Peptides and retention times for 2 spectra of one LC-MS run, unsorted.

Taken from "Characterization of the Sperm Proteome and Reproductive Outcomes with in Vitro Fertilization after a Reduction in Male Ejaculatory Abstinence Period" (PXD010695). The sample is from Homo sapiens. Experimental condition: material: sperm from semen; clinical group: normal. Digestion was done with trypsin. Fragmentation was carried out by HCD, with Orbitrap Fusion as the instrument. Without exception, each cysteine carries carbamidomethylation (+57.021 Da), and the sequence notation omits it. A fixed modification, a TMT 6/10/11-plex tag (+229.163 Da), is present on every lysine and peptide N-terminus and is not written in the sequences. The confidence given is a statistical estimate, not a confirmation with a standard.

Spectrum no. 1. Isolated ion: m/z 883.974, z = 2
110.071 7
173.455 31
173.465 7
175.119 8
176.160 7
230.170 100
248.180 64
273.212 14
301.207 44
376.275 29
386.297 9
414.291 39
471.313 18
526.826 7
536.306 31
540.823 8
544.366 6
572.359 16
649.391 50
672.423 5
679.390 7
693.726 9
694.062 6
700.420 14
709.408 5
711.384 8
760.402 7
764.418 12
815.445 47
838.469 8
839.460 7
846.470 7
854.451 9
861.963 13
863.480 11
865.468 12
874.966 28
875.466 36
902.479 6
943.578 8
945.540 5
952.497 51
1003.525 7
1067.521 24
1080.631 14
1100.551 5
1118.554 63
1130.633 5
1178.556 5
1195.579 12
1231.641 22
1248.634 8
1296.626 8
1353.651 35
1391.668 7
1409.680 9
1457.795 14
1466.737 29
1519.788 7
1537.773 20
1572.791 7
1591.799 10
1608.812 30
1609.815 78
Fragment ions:
230.17 → cleaved tag
273.21 → a1+
301.21 → b1+
376.28 → y1+
386.30 → a2+
414.29 → b2+
471.31 → b3+
536.31 → y2+
544.37 → a4+
572.36 → b4+
649.39 → y3+
672.42 → a5+
700.42 → b5+
764.42 → y4+
815.45 → b6+
865.47 → y5+
874.97 → precursor-H2O++
875.47 → precursor-NH3++
902.48 → b7+
952.50 → y6+
1003.53 → b8+
1067.52 → y7+
1100.55 → b9-H2O+
1118.55 → b9+
1178.56 → y8-NH3+
1195.58 → y8+
1231.64 → b10+
1296.63 → y9+
1353.65 → y10+
1391.67 → b11+
1466.74 → y11+
Possible peptides:
1) ALGTQDSTDICK	very strong
Retention time: 19.4 min

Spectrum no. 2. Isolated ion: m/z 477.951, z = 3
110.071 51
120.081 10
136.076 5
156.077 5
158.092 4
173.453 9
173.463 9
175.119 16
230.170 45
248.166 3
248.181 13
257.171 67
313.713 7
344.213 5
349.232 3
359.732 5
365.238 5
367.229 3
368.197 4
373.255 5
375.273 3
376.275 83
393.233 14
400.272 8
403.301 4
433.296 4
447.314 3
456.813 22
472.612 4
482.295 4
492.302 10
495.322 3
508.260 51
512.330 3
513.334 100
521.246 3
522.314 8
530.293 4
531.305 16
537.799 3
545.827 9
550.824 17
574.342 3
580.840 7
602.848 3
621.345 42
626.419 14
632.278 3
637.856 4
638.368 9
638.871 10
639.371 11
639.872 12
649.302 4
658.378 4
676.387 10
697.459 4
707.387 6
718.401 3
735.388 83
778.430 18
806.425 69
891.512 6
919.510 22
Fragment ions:
110.07 → immonium H
136.08 → immonium Y
230.17 → cleaved tag
257.17 → y2++
313.71 → y3++
349.23 → y4++
365.24 → a1+
376.28 → y1+
393.23 → b1+
495.32 → y2-H2O+
508.26 → b2+
513.33 → y2+
621.35 → b3+
626.42 → y3+
697.46 → y4+
735.39 → b4+
778.43 → a5+
806.43 → b5+
891.51 → a6+
919.51 → b6+
Possible peptides:
1) YDLNALHK	very strong
Retention time: 21.5 min